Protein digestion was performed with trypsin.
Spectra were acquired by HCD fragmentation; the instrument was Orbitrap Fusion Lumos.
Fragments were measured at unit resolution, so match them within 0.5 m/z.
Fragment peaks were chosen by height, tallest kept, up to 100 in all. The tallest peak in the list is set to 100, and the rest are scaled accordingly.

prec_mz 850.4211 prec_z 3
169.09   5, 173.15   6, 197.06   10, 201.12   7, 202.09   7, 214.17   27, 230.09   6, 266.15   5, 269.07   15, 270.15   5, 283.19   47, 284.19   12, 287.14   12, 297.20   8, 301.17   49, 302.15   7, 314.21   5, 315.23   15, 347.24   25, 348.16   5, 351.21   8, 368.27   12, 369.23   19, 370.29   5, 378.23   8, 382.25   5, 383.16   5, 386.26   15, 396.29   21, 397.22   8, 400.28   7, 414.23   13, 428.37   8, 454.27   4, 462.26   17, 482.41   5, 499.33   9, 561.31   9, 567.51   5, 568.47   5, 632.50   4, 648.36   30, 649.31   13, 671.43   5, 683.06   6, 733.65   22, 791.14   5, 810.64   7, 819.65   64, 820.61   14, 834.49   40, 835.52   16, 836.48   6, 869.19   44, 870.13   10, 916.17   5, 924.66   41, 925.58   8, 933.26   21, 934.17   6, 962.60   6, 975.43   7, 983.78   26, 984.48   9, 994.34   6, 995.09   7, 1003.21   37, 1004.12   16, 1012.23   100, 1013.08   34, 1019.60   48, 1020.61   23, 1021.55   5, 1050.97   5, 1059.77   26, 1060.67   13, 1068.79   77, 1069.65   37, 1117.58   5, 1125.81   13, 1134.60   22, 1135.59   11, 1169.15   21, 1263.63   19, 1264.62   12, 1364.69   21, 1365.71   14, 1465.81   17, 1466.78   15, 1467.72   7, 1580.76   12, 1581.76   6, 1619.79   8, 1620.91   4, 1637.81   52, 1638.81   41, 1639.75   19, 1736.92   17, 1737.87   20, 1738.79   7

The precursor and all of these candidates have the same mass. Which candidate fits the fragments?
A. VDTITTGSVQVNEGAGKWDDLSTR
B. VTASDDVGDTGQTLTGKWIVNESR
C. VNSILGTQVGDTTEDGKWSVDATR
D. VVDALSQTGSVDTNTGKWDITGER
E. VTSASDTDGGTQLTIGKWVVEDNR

(C)
Count the b and y ions that match: 3 for A, 1 for B, 29 for C, 3 for D and 5 for E.

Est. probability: 99%
Fragment matches:
347.24	y3 +ATR
462.26	y4 +D
561.31	y5 +V
648.36	y6 +S
834.49	y7 +W
962.60	y8 +K
1019.60	y9 +G
1134.60	y10 +D
1263.63	y11 +E
632.50	y11^2
1364.69	y12 +T
683.06	y12^2
1465.81	y13 +T
733.65	y13^2
1580.76	y14 +D
791.14	y14^2
1637.81	y15 +G
819.65	y15^2
1736.92	y16 +V
869.19	y16^2
933.26	y17^2 +Q
983.78	y18^2 +T
1012.23	y19^2 +G
1068.79	y20^2 +L
214.17	b2 +VN
301.17	b3 +S
414.23	b4 +I
995.09	b19^2
1117.58	y10-NH3
1619.79	y15-H2O
1003.21	y19-H2O^2
1059.77	y20-H2O^2
197.06	b2-NH3
283.19	b3-H2O
396.29	b4-H2O
386.26	a4
499.33	a5
649.31	y6 M+1
835.52	y7 M+1
1020.61	y9 M+1
1135.59	y10 M+1
1264.62	y11 M+1
1365.71	y12 M+1
1466.78	y13 M+1
1581.76	y14 M+1
1620.91	y15-H2O M+1
1638.81	y15 M+1
1737.87	y16 M+1